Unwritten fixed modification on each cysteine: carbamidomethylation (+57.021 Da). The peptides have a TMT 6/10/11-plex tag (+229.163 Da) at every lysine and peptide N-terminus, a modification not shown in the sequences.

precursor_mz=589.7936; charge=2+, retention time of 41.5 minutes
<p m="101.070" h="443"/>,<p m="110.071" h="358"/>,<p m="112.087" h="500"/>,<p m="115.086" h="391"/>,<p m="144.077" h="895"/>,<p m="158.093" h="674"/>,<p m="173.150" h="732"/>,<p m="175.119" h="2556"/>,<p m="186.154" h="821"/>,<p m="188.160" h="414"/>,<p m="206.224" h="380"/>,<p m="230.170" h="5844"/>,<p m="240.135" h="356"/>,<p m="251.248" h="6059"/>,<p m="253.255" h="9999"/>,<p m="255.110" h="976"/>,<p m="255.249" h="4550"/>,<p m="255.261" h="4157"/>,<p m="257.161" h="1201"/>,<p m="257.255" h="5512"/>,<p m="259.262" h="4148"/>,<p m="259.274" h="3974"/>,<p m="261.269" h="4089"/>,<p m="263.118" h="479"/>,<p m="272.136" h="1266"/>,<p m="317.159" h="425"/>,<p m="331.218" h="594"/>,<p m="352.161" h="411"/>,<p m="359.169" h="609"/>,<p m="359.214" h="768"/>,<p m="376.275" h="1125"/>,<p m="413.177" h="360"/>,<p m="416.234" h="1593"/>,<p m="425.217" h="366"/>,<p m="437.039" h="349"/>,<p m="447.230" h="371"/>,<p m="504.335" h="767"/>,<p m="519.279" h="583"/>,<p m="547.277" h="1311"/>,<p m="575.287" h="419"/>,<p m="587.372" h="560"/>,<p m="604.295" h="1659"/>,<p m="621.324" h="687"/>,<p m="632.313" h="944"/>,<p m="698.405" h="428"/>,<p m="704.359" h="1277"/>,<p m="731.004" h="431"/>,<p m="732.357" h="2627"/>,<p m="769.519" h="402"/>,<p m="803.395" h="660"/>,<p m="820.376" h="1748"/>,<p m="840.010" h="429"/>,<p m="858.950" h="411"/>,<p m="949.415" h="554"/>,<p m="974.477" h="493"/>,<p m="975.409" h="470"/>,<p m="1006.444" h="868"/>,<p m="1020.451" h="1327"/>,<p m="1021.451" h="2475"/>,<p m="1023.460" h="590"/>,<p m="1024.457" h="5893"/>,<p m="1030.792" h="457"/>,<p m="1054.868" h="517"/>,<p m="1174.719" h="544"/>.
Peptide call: EGMGQASNR, almost certain
PTMs: only the fixed ones | Elemental formula: C43[13C]4H80N15[15N]O17S | Precursor mass error: +1.2 ppm | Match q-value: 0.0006 | Organism: Mytilus galloprovincialis | Precursor neutral mass: 1177.573 Da
Marked peaks:
mz,ion
230.170,intact tag
732.357,b5
175.119,y1
820.376,y8
604.295,b4
416.234,b2
547.277,b3
704.359,a5
272.136,y2-NH3
632.313,y6
359.214,b1
158.093,y1-NH3
803.395,b6
359.169,y3-NH3
331.218,a1
519.279,a3
112.087,imm(R-NH3)
101.070,imm(Q)
575.287,y5
447.230,y4

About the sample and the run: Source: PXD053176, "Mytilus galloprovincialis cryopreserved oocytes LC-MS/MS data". In terms of species, the sample is from Mytilus galloprovincialis. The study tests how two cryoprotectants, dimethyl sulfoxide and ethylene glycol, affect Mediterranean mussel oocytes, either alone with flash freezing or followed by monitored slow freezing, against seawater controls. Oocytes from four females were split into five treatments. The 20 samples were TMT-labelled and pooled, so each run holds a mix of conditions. Conditions of this sample: material: oocytes; multiplexed conditions: seawater control, DMSO 1.5 M, ethylene glycol 1.5 M, each cryoprotectant with flash freezing or monitored slow freezing; fraction: 2. The enzyme used for digestion was trypsin. Data acquired on LTQ Orbitrap Elite.